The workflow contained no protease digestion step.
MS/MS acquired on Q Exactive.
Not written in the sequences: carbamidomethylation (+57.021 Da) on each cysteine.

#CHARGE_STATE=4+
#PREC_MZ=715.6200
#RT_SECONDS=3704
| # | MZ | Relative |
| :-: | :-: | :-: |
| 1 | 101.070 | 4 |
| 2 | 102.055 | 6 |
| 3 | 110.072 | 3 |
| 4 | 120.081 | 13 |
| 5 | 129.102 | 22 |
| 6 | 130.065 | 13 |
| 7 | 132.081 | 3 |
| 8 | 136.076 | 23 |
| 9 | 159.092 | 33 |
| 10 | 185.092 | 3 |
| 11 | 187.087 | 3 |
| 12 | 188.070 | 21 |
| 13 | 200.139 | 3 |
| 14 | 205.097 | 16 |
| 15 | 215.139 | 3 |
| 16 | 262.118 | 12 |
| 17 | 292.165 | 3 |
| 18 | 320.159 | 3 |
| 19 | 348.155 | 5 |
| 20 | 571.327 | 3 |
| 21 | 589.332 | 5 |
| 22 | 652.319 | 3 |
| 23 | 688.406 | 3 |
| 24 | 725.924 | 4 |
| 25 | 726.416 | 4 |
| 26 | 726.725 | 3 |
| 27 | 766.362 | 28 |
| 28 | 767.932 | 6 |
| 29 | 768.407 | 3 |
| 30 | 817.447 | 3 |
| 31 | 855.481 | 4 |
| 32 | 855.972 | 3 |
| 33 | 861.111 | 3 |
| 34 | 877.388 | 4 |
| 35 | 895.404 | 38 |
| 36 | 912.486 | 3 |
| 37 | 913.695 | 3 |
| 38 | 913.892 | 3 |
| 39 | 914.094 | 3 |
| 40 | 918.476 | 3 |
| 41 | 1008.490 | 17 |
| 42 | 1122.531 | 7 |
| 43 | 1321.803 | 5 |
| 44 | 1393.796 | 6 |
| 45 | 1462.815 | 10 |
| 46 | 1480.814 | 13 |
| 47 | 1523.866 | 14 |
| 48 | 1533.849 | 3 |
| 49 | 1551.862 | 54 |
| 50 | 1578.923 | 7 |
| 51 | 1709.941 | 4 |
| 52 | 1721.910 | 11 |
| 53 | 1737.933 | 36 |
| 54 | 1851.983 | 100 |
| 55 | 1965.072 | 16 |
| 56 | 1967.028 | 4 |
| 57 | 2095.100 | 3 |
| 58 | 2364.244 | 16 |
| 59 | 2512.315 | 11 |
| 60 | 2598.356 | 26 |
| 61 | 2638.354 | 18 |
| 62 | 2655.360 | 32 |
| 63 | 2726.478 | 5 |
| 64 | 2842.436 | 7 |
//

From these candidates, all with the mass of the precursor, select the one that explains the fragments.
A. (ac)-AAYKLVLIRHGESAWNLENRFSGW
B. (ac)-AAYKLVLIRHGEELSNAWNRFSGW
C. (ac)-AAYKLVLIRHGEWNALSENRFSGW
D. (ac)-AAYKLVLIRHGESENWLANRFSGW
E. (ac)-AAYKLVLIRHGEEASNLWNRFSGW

Candidate A. Totals of matched b and y ions: 21 for A, 14 for B, 15 for C, 15 for D and 14 for E.

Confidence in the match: near certain, 99%
Explained peaks:
* 1851.98 = b16
* 1551.86 = b14
* 895.40 = y7
* 1737.93 = b15
* 159.09 = Imm-W
* 2655.36 = b23
* 766.36 = y6
* 2598.36 = b22
* 136.08 = Imm-Y
* 2638.35 = b23-NH3
* 1008.49 = y8
* 1965.07 = b17
* 2364.24 = b20
* 205.10 = y1
* 1523.87 = a14
* 1480.81 = b13
* 120.08 = Imm-F
* 262.12 = y2
* 2512.32 = y21
* 1462.82 = b13-H2O
* 1122.53 = y9
* 102.06 = Imm-E
* 1393.80 = b12
* 589.33 = b5
* 348.16 = b3
* 1709.94 = a15
* 877.39 = y7-H2O
* 110.07 = Imm-H
* 571.33 = b5-H2O
* 185.09 = b2
* 1533.85 = b14-H2O
* 320.16 = a3
* 652.32 = y5
* 292.17 = internal YK
* 187.09 = y1-H2O
* 688.41 = b6